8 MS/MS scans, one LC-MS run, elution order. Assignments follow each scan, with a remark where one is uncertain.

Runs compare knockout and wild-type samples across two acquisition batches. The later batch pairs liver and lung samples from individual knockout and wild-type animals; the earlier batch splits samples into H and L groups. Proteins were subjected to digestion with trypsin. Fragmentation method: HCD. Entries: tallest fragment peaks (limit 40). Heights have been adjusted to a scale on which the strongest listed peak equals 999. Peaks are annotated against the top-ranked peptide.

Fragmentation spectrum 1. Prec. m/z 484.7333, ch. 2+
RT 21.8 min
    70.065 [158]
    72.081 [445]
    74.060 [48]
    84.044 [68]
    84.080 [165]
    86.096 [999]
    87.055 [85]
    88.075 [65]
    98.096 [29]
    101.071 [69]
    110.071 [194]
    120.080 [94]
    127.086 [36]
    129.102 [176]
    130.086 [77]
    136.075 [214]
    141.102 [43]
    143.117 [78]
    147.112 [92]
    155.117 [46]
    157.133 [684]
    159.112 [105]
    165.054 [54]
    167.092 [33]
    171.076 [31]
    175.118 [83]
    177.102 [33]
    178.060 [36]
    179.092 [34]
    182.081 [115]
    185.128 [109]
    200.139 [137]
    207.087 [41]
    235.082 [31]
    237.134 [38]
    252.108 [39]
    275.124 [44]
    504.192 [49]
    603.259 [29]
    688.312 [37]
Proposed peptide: none found

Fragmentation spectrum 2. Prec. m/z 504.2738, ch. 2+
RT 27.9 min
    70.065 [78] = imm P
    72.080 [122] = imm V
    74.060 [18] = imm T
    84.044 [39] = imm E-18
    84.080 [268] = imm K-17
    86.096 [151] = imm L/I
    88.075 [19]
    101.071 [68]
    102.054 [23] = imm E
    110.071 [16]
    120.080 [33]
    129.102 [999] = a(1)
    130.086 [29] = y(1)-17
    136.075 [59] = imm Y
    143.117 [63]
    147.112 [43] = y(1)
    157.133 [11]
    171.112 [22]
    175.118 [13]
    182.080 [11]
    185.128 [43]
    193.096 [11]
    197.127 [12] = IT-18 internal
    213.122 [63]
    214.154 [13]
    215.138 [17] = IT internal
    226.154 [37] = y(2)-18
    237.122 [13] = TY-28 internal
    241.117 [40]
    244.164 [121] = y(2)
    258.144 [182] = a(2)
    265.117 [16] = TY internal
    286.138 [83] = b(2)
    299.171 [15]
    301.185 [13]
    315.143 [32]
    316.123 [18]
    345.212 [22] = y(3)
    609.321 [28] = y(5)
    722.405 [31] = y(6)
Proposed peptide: (+57.02)-VEITYTPK (75%)

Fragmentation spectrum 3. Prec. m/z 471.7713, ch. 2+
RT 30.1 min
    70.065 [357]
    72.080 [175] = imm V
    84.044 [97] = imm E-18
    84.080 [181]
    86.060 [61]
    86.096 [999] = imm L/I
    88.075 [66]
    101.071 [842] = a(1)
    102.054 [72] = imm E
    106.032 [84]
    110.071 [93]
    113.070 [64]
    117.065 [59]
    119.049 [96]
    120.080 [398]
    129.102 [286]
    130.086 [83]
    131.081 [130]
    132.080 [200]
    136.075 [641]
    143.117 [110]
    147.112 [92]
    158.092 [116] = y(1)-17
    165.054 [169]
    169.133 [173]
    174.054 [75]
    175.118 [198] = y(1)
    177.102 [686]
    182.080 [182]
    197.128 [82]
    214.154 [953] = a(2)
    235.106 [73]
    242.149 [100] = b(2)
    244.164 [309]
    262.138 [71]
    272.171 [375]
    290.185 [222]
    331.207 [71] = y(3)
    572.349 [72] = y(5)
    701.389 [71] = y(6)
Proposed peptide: (+57.02)-ALELQGVR (55%)

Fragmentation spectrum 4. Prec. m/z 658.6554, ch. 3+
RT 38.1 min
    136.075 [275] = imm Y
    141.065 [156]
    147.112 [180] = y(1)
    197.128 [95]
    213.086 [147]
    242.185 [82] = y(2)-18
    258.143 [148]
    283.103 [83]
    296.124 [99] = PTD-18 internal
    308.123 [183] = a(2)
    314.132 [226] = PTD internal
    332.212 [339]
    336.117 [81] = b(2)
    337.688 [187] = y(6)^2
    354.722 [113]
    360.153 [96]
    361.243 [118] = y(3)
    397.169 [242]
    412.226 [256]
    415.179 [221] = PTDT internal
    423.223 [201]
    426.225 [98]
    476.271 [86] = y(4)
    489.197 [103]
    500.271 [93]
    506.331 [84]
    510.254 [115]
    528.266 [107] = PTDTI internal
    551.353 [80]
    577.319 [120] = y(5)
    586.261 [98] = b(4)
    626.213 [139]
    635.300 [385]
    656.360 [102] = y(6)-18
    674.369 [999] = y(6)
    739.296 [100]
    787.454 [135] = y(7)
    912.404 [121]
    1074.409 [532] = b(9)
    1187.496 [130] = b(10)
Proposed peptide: (+57.02)-DYLHGDNSDIIPTDTIK (70%)

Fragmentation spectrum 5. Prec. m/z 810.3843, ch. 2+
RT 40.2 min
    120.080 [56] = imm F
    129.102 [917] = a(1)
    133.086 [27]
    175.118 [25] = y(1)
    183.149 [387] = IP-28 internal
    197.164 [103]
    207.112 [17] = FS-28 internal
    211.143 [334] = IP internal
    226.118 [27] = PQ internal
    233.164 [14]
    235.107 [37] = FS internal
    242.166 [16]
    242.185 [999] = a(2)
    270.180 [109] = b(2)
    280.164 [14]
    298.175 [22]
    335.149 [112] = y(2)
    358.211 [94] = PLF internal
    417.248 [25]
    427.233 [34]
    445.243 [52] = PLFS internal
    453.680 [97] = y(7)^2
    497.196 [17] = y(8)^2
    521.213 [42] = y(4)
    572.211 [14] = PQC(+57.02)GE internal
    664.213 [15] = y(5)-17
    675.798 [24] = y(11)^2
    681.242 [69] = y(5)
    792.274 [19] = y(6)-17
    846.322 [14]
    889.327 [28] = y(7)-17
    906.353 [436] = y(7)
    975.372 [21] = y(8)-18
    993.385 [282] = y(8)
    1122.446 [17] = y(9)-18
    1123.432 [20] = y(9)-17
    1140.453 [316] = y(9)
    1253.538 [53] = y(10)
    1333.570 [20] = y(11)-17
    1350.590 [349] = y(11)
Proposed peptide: (+57.02)-VIPLFSPQC(+57.02)GEC(+57.02)R (70%)

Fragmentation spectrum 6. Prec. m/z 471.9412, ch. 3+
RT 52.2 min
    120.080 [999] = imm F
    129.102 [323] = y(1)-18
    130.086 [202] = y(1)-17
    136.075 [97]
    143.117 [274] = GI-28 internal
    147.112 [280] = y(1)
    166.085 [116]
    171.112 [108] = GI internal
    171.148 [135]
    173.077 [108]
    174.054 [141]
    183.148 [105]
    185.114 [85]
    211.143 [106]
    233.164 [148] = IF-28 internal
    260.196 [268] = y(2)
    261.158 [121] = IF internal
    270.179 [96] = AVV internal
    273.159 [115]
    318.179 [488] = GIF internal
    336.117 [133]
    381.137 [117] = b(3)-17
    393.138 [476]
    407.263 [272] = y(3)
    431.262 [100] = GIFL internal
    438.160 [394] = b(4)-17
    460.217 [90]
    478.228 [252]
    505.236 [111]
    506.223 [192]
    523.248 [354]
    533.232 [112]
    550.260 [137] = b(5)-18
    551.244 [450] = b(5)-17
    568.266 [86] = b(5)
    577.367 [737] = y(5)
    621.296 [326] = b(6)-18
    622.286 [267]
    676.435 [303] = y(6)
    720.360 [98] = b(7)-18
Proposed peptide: QPD(+57.02)GIAVVGIFLK (20%) or (+57.02)-QPDGIAVVGIFLK (15%)
Localization is not certain.

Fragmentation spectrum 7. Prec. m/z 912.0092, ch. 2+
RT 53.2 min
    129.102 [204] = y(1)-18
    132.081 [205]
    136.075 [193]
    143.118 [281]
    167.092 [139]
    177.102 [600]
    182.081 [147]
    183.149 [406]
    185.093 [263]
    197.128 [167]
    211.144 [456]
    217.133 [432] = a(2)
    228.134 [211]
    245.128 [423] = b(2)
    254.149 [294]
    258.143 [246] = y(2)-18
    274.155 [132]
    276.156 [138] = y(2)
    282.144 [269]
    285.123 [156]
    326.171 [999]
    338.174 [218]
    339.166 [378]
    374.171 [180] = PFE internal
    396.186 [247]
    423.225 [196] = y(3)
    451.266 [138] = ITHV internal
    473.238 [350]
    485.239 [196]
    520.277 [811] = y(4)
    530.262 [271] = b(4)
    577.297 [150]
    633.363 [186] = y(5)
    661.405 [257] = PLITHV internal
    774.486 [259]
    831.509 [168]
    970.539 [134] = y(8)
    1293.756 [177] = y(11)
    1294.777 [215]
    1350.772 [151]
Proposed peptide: FPLD(+57.02)PLITHVLPFEK (35%) or (+57.02)-FPLDPLITHVLPFEK (30%)
Localization is not certain.

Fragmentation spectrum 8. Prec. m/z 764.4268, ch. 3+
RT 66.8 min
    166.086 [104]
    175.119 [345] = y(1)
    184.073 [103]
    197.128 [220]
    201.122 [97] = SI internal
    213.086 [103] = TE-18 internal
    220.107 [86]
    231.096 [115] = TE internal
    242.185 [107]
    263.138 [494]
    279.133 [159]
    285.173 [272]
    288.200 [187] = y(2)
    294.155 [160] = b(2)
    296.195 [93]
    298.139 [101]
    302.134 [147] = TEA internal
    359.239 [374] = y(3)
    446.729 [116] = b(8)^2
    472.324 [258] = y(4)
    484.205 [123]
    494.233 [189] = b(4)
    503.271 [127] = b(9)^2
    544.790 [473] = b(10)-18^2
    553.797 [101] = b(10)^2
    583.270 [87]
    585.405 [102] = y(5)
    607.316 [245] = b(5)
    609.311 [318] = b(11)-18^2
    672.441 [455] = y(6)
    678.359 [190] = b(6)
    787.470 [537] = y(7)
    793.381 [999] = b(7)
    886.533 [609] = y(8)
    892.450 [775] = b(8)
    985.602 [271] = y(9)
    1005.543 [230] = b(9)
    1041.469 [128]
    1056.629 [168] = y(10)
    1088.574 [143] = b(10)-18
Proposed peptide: (+57.02)-VHAELADVLTEAVVDSILAIR (40%) or VH(+57.02)AELADVLTEAVVDSILAIR (30%)
Localization is not certain.